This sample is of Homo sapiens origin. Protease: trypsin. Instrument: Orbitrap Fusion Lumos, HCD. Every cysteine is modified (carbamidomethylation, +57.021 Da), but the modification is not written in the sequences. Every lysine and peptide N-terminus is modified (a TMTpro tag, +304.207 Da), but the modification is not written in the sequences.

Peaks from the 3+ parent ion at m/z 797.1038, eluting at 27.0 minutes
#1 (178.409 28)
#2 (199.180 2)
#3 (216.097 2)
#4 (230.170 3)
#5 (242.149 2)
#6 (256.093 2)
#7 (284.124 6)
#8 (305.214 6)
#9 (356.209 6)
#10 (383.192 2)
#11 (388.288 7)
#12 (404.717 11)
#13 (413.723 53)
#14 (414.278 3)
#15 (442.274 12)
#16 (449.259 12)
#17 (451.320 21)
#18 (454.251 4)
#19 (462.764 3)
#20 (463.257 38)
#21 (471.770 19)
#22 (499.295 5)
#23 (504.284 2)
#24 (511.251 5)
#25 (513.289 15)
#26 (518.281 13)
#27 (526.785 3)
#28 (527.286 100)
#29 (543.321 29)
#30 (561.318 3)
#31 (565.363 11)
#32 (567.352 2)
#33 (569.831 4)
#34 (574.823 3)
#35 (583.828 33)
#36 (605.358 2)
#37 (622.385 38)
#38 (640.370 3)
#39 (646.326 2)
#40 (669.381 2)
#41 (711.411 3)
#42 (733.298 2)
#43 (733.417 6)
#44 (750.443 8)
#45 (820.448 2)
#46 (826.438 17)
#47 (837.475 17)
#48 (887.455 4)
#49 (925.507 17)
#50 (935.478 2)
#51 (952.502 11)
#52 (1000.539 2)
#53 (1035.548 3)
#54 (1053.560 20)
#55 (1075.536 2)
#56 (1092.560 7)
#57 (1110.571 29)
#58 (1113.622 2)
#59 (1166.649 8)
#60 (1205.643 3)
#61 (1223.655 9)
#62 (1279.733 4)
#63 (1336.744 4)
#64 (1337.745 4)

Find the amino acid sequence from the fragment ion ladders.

The precursor ion (m/z 797.1038, charge 3+) has a neutral mass of 2388.290 Da.

With water plus a proton (19.018) as the starting point, the y ladder from the C-terminus reads:
y1 451.320: +432.302 = K(+304.21)
y2 565.363: +114.043 = N
y3 622.385: +57.022 = G
y4 750.443: +128.058 = Q
y5 837.475: +87.032 = S
y6 952.502: +115.027 = D
y8 1110.571: +158.069 = a gap that could be A + S, or G + T
y9 1223.655: +113.084 = L/I
The last y ion falls 1165.64 short of MH+, which corresponds to a gap, not read here

b series, reading in from the N-terminus, initial value a proton (1.007):
b1 442.274: +441.267 = H with the terminal +304.21
b2 543.321: +101.047 = T
b3 640.370: +97.049 = P
b4 711.411: +71.041 = A
b5 826.438: +115.027 = D
b6 925.507: +99.069 = V
b7 1053.560: +128.053 = Q
b8 1166.649: +113.089 = L/I
b9 1279.733: +113.084 = L/I
b10 1336.744: +57.011 = G

Joining the ladders at b 1336.744 and y 952.502: 101.06 = T

Matched peptide: HTPADVQLIGTDSQGNK. Calculated mass: 2388.289 Da. The steps do not tell L from I, so the letters chosen there are not shown by the ladders.

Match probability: 99%
Ions assigned:
527.286	b7++
413.723	b5++
463.257	b6++
622.385	y3
583.828	b8++
543.321	b2
1110.571	y8
451.320	y1
1053.560	b7
837.475	y5
925.507	b6
826.438	b5
518.281	b7-H2O++
442.274	b1
952.502	y6
404.717	b5-H2O++
565.363	y2
1223.655	y9
750.443	y4
1166.649	b8
1092.560	y8-H2O
284.124	PAD internal
356.209	b4++
733.417	y4-NH3
305.214	cleaved tag
511.251	PADVQ internal
1337.745	b10 isotope
454.251	b6-H2O++
1279.733	b9
1336.744	b10
574.823	b8-H2O++
640.370	b3
711.411	b4
1205.643	y9-H2O
1035.548	b7-H2O
414.278	a1
605.358	y3-NH3
383.192	PADV internal
216.097	SQ internal
935.478	y6-NH3
242.149	QL internal